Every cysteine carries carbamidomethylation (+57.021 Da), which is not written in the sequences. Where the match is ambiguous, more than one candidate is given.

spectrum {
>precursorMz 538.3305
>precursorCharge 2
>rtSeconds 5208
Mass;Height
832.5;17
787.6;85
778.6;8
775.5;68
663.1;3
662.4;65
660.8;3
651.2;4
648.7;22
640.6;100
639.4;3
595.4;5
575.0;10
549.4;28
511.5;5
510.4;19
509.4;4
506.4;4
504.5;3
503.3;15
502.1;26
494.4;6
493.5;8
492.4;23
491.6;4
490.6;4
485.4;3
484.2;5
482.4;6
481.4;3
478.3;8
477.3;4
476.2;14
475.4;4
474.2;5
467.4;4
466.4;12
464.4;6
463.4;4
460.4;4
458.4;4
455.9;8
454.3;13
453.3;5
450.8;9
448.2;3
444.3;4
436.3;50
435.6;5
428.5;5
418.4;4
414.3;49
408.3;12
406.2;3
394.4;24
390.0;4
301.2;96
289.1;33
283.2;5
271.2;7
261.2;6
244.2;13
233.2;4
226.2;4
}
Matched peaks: {"y2": 244.2, "y3": 301.2, "y4": 414.3, "y6": 640.6, "y7": 787.6, "y7++": 394.4, "y8++": 450.8, "b2": 289.1, "b3": 436.3, "b4": 549.4, "b5": 662.4, "b6": 775.5, "b7": 832.5, "y2-H2O": 226.2, "y3-H2O": 283.2, "y5-NH3": 510.4, "b2-H2O": 271.2, "a2": 261.2, "a3": 408.3, "y5-NH3 M+1": 511.5}
Top hit: [Formyl]-FLFILLGPK - 90%
Modifications: formylation on the N-terminus; Matched intensity: 70%; Backbone bonds with an ion: 7 of 8; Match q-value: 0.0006; Observed mass: 1074.646 Da

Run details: Organisms in this study: Mus musculus and Rattus norvegicus. Experimental condition: material: brain membrane fraction; treatment: affinity purification with anti-RTN4R; method: Orbitrap Elite, CID top10. Cleavage enzyme: trypsin. Fragments were measured at unit resolution, so match them within 0.5 m/z.